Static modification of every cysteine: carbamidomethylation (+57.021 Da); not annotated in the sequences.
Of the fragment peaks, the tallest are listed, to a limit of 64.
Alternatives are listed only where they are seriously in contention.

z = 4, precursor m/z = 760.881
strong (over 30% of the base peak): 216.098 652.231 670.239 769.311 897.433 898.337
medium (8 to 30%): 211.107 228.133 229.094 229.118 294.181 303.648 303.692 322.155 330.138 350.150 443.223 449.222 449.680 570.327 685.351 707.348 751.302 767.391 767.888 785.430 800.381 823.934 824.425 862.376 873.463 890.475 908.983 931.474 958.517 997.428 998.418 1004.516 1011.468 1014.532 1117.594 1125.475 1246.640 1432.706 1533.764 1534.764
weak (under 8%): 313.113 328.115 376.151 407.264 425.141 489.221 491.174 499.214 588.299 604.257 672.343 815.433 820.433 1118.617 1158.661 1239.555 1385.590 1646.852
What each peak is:
m/z 890.48: y7
m/z 1004.52: y8 +N
m/z 1117.59: y9 +I
m/z 1246.64: y10 +E
m/z 1432.71: y11 +W
m/z 1533.76: y12 +T
m/z 767.39: y12 2+
m/z 1646.85: y13 +L
m/z 823.93: y13 2+
m/z 873.46: y14 2+ +V
m/z 908.98: y15 2+ +A
m/z 958.52: y16 2+ +V
m/z 425.14: b4
m/z 670.24: b7 +TGS
m/z 769.31: b8 +V
m/z 898.34: b9 +E
m/z 449.68: b9 2+
m/z 997.43: b10 +V
m/z 499.21: b10 2+
m/z 1125.48: b11 +Q
m/z 815.43: y13-NH3 2+
m/z 652.23: b7-H2O
m/z 751.30: b8-H2O
m/z 376.15: b8-H2O 2+
m/z 604.26: b12-NH3 2+
m/z 211.11: internal VE-H2O
m/z 228.13: internal VQ
m/z 229.12: internal VE
m/z 767.89: y12 2+ iso1
m/z 1534.76: y12 iso1
Match: HDGDTGSVEVQVAVLTWEINHLNEHIK (confidence 0.99)
Modifications: none
Elemental formula: C133H206N38O44
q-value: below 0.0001
Protein match: Small ribosomal subunit protein uS15 (rpsO, Q8DWB3)
Taxon: Streptococcus mutans
Further peaks fit a co-eluting peptide: TNNLSYWYNNNPDDYLFK, 3+, precursor 761.01. Ions: b2 216.10, y2 294.18, b3 330.14, y3 407.26, b4 443.22, y4 570.33, y5 685.35, y6 800.38, y7 897.43, y8 1011.47, y10 1239.56

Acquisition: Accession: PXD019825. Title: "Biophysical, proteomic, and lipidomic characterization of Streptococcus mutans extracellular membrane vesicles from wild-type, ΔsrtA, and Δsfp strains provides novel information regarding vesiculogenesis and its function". Derived from Streptococcus mutans serotype C. Sample conditions: material: cytoplasmic membrane; medium: Terleckyj defined medium; genotype: wild type. Digestion: trypsin. These spectra were measured on Q Exactive HF.